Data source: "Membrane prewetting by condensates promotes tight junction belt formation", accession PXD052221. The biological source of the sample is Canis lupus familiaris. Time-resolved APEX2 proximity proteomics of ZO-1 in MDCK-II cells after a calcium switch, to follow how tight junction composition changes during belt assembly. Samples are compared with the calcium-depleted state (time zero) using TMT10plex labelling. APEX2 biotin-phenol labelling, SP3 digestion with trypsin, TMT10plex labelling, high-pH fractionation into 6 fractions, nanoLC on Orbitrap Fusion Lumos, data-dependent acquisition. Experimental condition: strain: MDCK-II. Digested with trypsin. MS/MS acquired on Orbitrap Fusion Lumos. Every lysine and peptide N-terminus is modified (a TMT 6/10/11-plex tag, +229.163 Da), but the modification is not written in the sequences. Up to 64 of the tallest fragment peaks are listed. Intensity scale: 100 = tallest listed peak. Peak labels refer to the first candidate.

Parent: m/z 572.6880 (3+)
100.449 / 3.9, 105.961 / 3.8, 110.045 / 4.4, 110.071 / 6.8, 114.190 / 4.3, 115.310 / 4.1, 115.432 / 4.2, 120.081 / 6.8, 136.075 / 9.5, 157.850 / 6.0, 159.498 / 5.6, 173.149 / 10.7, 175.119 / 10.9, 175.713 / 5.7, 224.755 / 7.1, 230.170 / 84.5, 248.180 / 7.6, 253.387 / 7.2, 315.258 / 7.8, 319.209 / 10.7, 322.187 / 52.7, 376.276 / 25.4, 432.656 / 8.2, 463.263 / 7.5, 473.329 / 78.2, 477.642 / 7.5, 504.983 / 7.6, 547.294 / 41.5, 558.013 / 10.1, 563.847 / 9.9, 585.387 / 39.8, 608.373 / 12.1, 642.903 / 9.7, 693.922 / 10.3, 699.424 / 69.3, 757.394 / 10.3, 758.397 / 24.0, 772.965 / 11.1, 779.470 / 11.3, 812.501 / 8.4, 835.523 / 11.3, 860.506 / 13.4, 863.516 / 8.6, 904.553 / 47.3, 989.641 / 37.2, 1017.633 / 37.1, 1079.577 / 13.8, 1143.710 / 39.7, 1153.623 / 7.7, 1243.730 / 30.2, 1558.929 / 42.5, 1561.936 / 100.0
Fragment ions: whole tag 230.170, y1 376.276, y2 473.329, b3 547.294, y6++ 585.387, y7++ 642.903, y4 699.424, y5 812.501, b4 904.553, a5 989.641, b5 1017.633, b7 1243.730
Likeliest peptide: TTDKIPEPK
Est. probability: 0.99
Formula: C69[13C]12H137N14[15N]3O22 | Calculated mass: 1715.0438 Da | Bond coverage: 6 of 8 | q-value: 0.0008 | Source protein: Proline rich coiled-coil 2C (PRRC2C, A0A8C0SKS8) | Position in protein: 2036-2044 | Species: Canis lupus | Order not fixed by the main ion series: T1-T2, P6-E7